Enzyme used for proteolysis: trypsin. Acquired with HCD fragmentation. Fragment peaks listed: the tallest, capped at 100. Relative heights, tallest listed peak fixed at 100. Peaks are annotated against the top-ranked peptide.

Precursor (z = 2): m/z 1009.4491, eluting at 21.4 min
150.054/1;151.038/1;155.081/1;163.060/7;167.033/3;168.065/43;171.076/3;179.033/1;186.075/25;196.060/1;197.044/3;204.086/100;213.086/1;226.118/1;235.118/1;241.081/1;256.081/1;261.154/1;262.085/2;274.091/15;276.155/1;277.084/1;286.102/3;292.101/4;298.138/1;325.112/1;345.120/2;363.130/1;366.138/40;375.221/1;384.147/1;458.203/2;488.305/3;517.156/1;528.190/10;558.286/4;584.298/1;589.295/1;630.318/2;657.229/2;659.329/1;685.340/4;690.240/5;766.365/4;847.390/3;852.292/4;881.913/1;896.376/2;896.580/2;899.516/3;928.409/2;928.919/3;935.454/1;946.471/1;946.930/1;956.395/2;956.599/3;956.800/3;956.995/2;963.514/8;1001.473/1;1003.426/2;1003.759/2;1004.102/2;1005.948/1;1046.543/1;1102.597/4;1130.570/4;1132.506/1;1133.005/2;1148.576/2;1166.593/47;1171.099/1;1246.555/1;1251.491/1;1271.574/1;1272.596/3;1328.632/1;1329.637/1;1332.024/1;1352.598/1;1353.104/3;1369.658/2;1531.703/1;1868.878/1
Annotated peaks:
ox HexNAc-2H2O	168.065
ox HexNAc-H2O	186.075
ox HexNAc	204.086
b2	262.085
y2	276.155
b3-18	345.120
b3	363.130
ox HexHexNAc	366.138
y3	375.221
b4-18	458.203
y4	488.305
ox Hex2HexNAc	528.190
b5	589.295
Y2^2	685.340
Y3^2	766.365
Y4^2	847.390
Y5^2	928.409
Y5^2+i	928.919
Y0	963.514
Y1	1166.593
Y2	1369.658
Y3	1531.703
Best hit: NM(+15.99)TLLVEK plus an N-glycan near 1054 Da; its composition is open (fairly high)
Precursor neutral mass: 2016.884 Da